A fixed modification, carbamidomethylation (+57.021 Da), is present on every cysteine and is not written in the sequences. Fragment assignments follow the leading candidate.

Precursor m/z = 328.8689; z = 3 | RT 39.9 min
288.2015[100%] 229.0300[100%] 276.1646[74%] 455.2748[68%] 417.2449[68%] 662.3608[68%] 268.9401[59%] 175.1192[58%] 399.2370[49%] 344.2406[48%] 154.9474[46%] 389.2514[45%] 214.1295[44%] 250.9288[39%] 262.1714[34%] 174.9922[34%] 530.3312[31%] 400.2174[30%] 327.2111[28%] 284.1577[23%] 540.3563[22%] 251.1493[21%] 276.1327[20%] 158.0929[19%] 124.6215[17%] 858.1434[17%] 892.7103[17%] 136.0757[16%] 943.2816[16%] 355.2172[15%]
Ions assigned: 175.1192 y1 +R, 288.2015 y2 +I, 417.2449 y3 +E, 530.3312 y4 +L, 214.1295 b2 +GR, 327.2111 b3 +L, 455.2748 b4 +Q, 158.0929 y1-NH3, 399.2370 y3-H2O, 400.2174 y3-NH3, 276.1646 b5-NH3++
Peptide matches:
#1 GRLQLEIR, 0.99
Modifications: none
Molecular formula: C42H77N15O12
Theoretical neutral mass: 983.5876 Da
Cleavages seen: 6 of 7
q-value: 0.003
Order not shown by the fragments: G1-R2

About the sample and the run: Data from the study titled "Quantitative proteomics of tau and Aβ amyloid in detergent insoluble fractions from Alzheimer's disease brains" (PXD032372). Origin (species): Homo sapiens. Sample conditions: material: frontal cortex; clinical group: Alzheimer's disease. Proteolysis: trypsin. MS/MS on Orbitrap Eclipse, fragmentation by HCD.